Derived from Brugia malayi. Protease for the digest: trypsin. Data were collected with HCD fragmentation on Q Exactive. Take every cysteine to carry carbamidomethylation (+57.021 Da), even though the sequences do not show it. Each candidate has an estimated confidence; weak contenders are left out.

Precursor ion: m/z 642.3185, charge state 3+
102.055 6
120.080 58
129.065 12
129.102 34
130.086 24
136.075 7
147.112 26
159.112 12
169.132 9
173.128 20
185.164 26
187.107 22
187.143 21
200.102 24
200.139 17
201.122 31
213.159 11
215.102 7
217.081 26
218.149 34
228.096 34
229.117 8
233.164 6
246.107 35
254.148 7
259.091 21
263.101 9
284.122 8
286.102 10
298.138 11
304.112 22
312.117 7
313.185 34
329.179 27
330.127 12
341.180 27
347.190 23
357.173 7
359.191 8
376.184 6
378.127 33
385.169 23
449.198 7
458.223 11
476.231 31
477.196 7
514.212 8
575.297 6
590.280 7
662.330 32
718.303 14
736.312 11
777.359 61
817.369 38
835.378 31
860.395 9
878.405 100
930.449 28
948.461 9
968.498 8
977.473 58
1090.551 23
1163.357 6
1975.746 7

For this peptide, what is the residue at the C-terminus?
Residue: lysine (K).

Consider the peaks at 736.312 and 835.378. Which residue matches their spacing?
Gap: 99.066 | Match: valine (V) | Residue mass: 99.068

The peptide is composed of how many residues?
18 residues.

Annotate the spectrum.
147.112 y1, 218.149 y2, 347.190 y3, 476.231 y4, 575.297 y5, 662.330 y6, 777.359 y7, 878.405 y8, 977.473 y9, 1090.551 y10, 246.107 b3, 359.191 b4, 736.312 b7, 835.378 b8, 948.461 b9, 129.102 y1-H2O, 130.086 y1-NH3, 200.139 y2-H2O, 201.122 y2-NH3, 329.179 y3-H2O, 458.223 y4-H2O, 860.395 y8-H2O, 228.096 b3-H2O, 341.180 b4-H2O, 718.303 b7-H2O, 817.369 b8-H2O, 930.449 b9-H2O, 159.112 internal SV-CO, 185.164 internal VI-CO, 187.107 internal SV, 213.159 internal VI, 215.102 internal DV, 217.081 internal TD, 229.117 internal VE, 259.091 internal EE, 263.101 internal FD, 286.102 internal TDS-H2O, 304.112 internal TDS, 330.127 internal DDV, 376.184 internal IFD, 378.127 internal FDD, 477.196 internal FDDV, 102.055 E immonium, 120.080 F immonium

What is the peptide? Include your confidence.
SGTIFDDVIVTDSVEEAK
Probability correct: 99%

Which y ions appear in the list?
y1, y2, y3, y4, y5, y6, y7, y8, y9 and y10.